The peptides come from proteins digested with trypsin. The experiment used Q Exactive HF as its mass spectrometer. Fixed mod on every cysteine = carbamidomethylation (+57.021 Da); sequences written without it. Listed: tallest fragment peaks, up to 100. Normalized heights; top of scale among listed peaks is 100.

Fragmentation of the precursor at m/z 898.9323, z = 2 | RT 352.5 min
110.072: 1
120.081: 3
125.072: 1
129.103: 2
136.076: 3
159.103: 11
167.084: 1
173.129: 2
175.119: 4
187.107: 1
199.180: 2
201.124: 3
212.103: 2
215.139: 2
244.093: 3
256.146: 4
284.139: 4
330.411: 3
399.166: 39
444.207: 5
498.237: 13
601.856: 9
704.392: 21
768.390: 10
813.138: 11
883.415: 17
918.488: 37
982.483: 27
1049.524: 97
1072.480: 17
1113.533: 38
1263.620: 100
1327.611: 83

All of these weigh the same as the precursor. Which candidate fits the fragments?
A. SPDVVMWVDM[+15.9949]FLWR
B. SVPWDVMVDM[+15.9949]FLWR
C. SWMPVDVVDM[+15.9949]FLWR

Candidate B, SVPWDVMVDM[+15.9949]FLWR. How many b and y ions match? 4 for A, 7 for B and 4 for C.

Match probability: 0.99
Peak annotations:
m/z 1263.620: y10-CH4SO
m/z 1049.524: y8-CH4SO
m/z 1327.611: y10
m/z 399.166: int. PWD
m/z 1113.533: y8
m/z 918.488: y7-CH4SO
m/z 982.483: y7
m/z 704.392: y5-CH4SO
m/z 883.415: y6
m/z 498.237: int. VPWD
m/z 768.390: y5
m/z 175.119: y1
m/z 120.081: Imm-F
m/z 187.107: b2